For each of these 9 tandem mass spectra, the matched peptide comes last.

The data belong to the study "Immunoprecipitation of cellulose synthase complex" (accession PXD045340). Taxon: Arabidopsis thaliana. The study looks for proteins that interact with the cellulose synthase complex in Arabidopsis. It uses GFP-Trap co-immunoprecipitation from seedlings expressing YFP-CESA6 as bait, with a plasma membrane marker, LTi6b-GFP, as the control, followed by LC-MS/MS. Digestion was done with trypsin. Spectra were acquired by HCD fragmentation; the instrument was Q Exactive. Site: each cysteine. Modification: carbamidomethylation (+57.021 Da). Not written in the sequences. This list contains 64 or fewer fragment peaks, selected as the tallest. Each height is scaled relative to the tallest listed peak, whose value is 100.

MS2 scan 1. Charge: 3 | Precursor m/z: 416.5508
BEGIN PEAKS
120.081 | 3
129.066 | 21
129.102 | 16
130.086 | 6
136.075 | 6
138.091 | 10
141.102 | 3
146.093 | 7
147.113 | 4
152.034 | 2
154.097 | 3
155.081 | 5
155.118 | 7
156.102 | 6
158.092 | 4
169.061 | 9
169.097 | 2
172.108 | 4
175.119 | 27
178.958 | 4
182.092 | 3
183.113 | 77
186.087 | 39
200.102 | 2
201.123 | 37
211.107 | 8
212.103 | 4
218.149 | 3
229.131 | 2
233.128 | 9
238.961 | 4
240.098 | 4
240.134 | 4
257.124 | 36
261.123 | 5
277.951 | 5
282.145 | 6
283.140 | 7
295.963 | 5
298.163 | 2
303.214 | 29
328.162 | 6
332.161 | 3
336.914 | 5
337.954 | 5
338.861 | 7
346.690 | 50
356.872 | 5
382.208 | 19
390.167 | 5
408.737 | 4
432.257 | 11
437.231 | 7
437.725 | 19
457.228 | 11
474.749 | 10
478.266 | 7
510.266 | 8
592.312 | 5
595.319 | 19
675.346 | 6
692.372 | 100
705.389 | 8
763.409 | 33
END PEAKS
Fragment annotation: int AG = 129.07, immonium Y = 136.08, int AP-CO = 141.10, y1-NH3 = 158.09, int AP = 169.10, int QA-CO = 172.11, y1 = 175.12, int GQ = 186.09, int QA = 200.10, a2 = 201.12, b2-H2O = 211.11, int PY-CO = 233.13, int AGQ = 257.12, int PY = 261.12, b3-H2O = 282.15, y4²⁺ = 298.16, y2 = 303.21, int AGQA = 328.16, int APY = 332.16, y5²⁺ = 346.69, y6²⁺ = 382.21, int PYE = 390.17, y3 = 432.26, y7-H2O²⁺ = 437.23, y7-NH3²⁺ = 437.73, y8²⁺ = 474.75, y9²⁺ = 510.27, y4 = 595.32, y5-NH3 = 675.35, y5 = 692.37, y6 = 763.41
First choice: EVAGQAPYEKR
Certainty: 99%
Theoretical neutral mass: 1246.6306 Da; Share of listed intensity explained: 68%; Stretches of unproven order: E1-V2, G4-Q5

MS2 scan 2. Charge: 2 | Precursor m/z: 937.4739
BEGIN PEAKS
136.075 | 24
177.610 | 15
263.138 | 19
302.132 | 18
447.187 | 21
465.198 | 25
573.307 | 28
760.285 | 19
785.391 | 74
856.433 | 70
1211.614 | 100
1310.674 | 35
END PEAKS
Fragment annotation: immonium Y = 136.08, b2 = 263.14, b4-H2O = 447.19, b4 = 465.20, y5 = 573.31, y7 = 785.39, y8 = 856.43, y12 = 1211.61, y13 = 1310.67
First choice: YVDSVVGGQIAPDNNIGR
Certainty: 90%
Theoretical neutral mass: 1872.9330 Da; Share of listed intensity explained: 88%; Stretches of unproven order: Y1-V2, D3-S4, G7-I10, P12-D13, N14-R18

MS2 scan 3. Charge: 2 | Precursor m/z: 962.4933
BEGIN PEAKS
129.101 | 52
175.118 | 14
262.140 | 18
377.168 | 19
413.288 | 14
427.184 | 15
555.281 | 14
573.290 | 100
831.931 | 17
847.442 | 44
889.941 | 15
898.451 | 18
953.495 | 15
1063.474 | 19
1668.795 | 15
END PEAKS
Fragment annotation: y1-H2O = 129.10, y2 = 262.14, y3 = 377.17, b4 = 413.29, int PVDD = 427.18, y5-H2O = 555.28, y5 = 573.29, b15²⁺ = 831.93, y16-NH3²⁺ = 889.94, y16²⁺ = 898.45, parent-H2O²⁺ = 953.50, y9 = 1063.47
First choice: KKGVSFTIDCSKPVDDK
Certainty: 90%
Theoretical neutral mass: 1922.9772 Da; Share of listed intensity explained: 81%; Stretches of unproven order: K2-V4, S5-I8, D9-K12, P13-V14, D16-K17

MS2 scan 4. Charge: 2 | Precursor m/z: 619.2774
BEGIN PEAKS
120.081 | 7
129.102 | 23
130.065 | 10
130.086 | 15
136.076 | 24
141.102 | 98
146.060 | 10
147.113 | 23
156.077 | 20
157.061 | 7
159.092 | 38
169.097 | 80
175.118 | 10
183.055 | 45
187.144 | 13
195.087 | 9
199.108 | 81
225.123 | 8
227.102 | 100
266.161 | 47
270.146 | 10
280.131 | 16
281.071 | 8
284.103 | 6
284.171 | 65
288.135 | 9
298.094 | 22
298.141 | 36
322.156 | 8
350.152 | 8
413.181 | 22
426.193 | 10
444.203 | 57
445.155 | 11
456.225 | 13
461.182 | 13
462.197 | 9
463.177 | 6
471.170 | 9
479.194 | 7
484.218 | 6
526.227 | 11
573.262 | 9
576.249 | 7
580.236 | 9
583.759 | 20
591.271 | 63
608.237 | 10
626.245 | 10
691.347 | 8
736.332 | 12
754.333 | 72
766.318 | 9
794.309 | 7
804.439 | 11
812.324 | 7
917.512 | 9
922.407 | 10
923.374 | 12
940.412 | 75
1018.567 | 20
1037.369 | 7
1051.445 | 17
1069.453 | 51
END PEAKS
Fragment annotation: immonium F = 120.08, y1-H2O = 129.10, y1-NH3 = 130.09, immonium Y = 136.08, a2 = 141.10, y1 = 147.11, immonium W = 159.09, b2 = 169.10, int PE-CO = 199.11, int PE = 227.10, y2-H2O = 266.16, a3 = 270.15, b3-H2O = 280.13, y2 = 284.17, int CH = 298.09, b3 = 298.14, int WY-CO = 322.16, int WY = 350.15, int PEW = 413.18, y3-H2O = 426.19, y3 = 444.20, a4 = 456.23, int EWY-H2O = 461.18, y6-NH3²⁺ = 462.20, int YFC = 471.17, int EWY = 479.19, b4 = 484.22, y7-H2O²⁺ = 526.23, y4-H2O = 573.26, int PEWY = 576.25, y8²⁺ = 583.76, y4 = 591.27, y5 = 754.33, y6 = 940.41, y7-H2O = 1051.45, y7 = 1069.45
First choice: APEWYFCHK
Certainty: 99%
Theoretical neutral mass: 1236.5386 Da; Share of listed intensity explained: 79%; Stretches of unproven order: none

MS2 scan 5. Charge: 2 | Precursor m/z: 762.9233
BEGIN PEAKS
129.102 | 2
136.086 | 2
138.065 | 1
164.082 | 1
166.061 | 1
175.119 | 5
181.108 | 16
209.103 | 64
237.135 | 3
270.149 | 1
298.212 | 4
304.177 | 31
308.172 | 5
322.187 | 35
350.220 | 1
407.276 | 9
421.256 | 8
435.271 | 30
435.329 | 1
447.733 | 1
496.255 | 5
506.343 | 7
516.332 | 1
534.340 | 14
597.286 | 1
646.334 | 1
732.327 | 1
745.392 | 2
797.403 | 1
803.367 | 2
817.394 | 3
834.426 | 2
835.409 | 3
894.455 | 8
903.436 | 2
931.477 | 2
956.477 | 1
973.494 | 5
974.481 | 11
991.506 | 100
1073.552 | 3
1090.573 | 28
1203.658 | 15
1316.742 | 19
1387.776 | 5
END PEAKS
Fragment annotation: y1 = 175.12, a2 = 181.11, b2 = 209.10, int ALI = 298.21, b3-H2O = 304.18, b3 = 322.19, a4 = 407.28, b4 = 435.27, y9²⁺ = 447.73, y10²⁺ = 496.26, a5 = 506.34, b5-H2O = 516.33, b5 = 534.34, y6 = 597.29, y8 = 797.40, y9 = 894.46, y10-H2O = 973.49, y10-NH3 = 974.48, y10 = 991.51, y11-NH3 = 1073.55, y11 = 1090.57, y12 = 1203.66, y13 = 1316.74, y14 = 1387.78
First choice: HALIVPPSLGGHGNR
Certainty: 99%
Theoretical neutral mass: 1523.8321 Da; Share of listed intensity explained: 90%; Stretches of unproven order: S8-L9, G10-N14

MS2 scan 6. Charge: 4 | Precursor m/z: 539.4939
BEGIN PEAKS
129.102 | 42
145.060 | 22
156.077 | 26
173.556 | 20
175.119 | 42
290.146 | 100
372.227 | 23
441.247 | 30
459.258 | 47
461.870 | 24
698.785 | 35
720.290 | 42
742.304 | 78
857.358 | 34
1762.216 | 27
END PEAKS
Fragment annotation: int SG = 145.06, y1 = 175.12, y2 = 290.15, b4 = 372.23, b5-H2O = 441.25, b5 = 459.26, y13²⁺ = 698.79, y6 = 720.29, y14²⁺ = 742.30, y7 = 857.36
First choice: KSGVSVNSGGNSSHHSNNDDR
Certainty: 90%
Theoretical neutral mass: 2153.9434 Da; Share of listed intensity explained: 77%; Stretches of unproven order: K1-V4, V6-N7, G9-H14, S16-D19

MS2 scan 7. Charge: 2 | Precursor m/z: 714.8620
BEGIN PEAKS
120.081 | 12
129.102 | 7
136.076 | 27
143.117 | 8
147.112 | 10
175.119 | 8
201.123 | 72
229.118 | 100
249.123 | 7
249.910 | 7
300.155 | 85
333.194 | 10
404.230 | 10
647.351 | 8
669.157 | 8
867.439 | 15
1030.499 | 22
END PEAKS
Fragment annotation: y1-H2O = 129.10, immonium Y = 136.08, y1 = 147.11, a2 = 201.12, b2 = 229.12, b3 = 300.16, y2 = 333.19, y3 = 404.23, y6 = 647.35, y8 = 867.44, y9 = 1030.50
First choice: DLAVYGYGSVAWK
Certainty: 99%
Theoretical neutral mass: 1427.7085 Da; Share of listed intensity explained: 88%; Stretches of unproven order: D1-L2, G6-Y7, G8-V10

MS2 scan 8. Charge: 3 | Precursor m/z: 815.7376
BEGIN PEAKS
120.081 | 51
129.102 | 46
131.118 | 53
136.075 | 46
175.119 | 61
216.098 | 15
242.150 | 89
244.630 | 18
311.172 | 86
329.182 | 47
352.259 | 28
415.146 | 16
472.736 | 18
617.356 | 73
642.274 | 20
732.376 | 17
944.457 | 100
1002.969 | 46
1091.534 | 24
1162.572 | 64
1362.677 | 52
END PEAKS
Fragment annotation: immonium F = 120.08, y1 = 175.12, int QS = 216.10, b2 = 242.15, b3-H2O = 311.17, b3 = 329.18, int PDSD = 415.15, y8²⁺ = 472.74, y5 = 617.36, int PDSDNI = 642.27, y6 = 732.38, y8 = 944.46, y9 = 1091.53, y10 = 1162.57, y12 = 1362.68
First choice: LQSLPDSDNISIAFPDDGAWKR
Certainty: 90%
Theoretical neutral mass: 2444.1972 Da; Share of listed intensity explained: 76%; Stretches of unproven order: L1-Q2, L4-I10, S11-I12, P15-D16, G18-K21

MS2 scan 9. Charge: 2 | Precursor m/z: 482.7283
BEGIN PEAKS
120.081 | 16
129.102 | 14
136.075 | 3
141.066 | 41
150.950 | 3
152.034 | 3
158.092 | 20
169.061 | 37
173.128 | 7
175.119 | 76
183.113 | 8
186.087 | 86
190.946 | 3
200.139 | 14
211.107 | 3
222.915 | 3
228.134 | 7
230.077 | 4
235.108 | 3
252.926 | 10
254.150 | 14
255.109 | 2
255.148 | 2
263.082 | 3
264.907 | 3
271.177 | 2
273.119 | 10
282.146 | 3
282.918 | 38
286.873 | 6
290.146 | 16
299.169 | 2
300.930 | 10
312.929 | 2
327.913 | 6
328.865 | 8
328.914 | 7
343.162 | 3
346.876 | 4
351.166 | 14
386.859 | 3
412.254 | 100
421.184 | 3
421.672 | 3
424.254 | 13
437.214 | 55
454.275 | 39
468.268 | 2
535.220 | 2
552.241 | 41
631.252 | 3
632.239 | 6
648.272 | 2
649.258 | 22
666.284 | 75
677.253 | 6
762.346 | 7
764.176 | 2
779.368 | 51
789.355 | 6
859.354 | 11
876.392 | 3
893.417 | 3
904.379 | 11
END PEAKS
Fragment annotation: immonium F = 120.08, a2 = 158.09, b2-NH3 = 169.06, y1 = 175.12, b2 = 186.09, int NL-CO = 200.14, int NL = 228.13, int ND = 230.08, a3 = 271.18, y2-NH3 = 273.12, b3-NH3 = 282.15, y2 = 290.15, b3 = 299.17, int LND = 343.16, y3 = 437.21, y4 = 552.24, y5-H2O = 648.27, y5-NH3 = 649.26, y5 = 666.28, y6-NH3 = 762.35, y6 = 779.37, y7-NH3 = 876.39, y7 = 893.42
First choice: ANLNDFDR
Certainty: 99%
Theoretical neutral mass: 963.4410 Da; Share of listed intensity explained: 56%; Stretches of unproven order: none